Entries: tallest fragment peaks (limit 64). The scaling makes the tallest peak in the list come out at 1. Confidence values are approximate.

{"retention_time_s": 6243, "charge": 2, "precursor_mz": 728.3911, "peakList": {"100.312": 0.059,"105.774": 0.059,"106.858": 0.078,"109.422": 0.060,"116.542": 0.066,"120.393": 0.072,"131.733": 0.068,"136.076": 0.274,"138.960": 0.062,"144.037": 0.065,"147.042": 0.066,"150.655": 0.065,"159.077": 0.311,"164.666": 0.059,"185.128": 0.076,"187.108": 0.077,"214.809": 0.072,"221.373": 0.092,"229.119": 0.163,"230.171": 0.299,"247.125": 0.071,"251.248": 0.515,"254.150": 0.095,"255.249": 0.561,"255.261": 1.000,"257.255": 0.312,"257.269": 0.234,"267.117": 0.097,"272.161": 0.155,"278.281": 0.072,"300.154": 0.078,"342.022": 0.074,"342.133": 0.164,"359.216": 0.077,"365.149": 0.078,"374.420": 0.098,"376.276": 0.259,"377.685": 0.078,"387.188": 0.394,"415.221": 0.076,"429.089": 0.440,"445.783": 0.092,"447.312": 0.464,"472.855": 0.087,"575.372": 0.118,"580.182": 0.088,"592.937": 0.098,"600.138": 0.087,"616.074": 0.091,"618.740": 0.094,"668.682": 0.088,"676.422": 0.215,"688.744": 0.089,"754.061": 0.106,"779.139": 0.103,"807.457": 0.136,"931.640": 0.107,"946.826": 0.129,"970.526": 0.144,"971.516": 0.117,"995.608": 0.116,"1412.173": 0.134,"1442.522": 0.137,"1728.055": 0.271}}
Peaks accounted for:
mz,ion
376.276,y1 +K(tmt)
447.312,y2 +A
575.372,y3 +Q
676.422,y4 +T
807.457,y5 +M
970.526,y6 +Y
159.077,b2 +SA
272.161,b3 +I
387.188,b4 +D
254.150,b3-H2O
300.154,int(AID)
136.076,Y immonium
230.171,cleaved tag
Potential peptides: {"SAIDVYMTQAK(tmt)": "very high"}
Mods: a TMT 6/10/11-plex tag on K11
Molecular formula: C61[13C]4H107N14[15N]O20S
Monoisotopic mass: 1454.7642 Da
Matched intensity: 29%
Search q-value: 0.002
Protein's organism: Cyprinodon variegatus
Precursor neutral mass: 1454.768 Da
Residues the ladder does not order: S1-A2

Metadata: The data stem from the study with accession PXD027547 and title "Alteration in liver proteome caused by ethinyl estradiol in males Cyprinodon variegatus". The sample analysed here came from Cyprinodon variegatus. Recorded for this sample: run type: fraction series; material: liver; sex: male; TMT mix: 5 ethinyl estradiol 100 ng/L pools and 5 solvent control (DMSO) pools; time: 7 days exposure. Protease for the digest: trypsin. Measurements were performed with LTQ Orbitrap Elite as the instrument.